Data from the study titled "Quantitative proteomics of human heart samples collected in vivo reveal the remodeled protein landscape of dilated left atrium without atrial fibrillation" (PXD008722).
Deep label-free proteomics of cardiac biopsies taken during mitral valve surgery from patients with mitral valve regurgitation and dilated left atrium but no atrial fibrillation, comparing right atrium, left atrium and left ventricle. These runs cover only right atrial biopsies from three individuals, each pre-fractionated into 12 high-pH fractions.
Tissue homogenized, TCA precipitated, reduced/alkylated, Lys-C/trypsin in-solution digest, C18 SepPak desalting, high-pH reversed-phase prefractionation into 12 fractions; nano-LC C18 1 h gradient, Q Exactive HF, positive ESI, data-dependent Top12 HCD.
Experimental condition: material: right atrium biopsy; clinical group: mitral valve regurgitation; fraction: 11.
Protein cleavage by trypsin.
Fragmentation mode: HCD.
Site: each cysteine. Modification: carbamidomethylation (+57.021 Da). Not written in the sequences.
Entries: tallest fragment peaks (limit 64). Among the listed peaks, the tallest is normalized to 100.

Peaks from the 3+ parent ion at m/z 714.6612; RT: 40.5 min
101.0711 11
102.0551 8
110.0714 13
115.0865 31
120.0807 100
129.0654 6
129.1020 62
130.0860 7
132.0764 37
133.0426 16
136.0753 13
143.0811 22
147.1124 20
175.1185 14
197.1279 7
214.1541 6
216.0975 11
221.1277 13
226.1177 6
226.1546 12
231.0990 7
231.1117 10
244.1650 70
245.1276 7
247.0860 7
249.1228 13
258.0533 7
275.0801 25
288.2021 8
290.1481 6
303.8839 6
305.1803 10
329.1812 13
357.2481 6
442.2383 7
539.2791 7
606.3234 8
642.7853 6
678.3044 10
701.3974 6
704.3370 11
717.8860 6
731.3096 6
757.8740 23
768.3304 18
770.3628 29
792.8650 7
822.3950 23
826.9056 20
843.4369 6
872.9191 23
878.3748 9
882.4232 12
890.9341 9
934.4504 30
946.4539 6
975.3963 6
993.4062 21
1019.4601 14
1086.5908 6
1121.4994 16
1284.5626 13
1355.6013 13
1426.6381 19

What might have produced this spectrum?
* NCSQLIAAYKDFCEHGTK [firm, 99%]

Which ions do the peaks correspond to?
- y1, 147.1124
- y3, 305.1803
- y4, 442.2383
- y6, 731.3096
- y7, 878.3748
- y8, 993.4062
- y9, 1121.4994
- y10, 1284.5626
- y10++, 642.7853
- y11, 1355.6013
- y11++, 678.3044
- y12, 1426.6381
- y13++, 770.3628
- y14++, 826.9056
- y15++, 890.9341
- y16++, 934.4504
- b2, 275.0801
- y1-H2O, 129.1020
- y1-NH3, 130.0860
- y8-H2O, 975.3963
- y15-NH3++, 882.4232
- b2-NH3, 258.0533
- a2, 247.0860
- internal AA-CO, 115.0865
- internal AA, 143.0811
- internal SQ, 216.0975
- internal SQL, 329.1812
- immonium Q, 101.0711
- immonium E, 102.0551
- immonium H, 110.0714
- immonium F, 120.0807
- immonium C(cam), 133.0426
- immonium Y, 136.0753

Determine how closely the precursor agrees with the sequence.
Taking 714.6629 as the calculated m/z, the error equals -2.4 ppm.

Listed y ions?
y1, y3, y4, y6, y7, y8, y9, y10, y11, y12, y13, y14, y15 and y16.

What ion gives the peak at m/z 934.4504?
m/z 934.4504 = y16++; the last 16 residues (SQLIAAYKDFCEHGTK), charge 2+.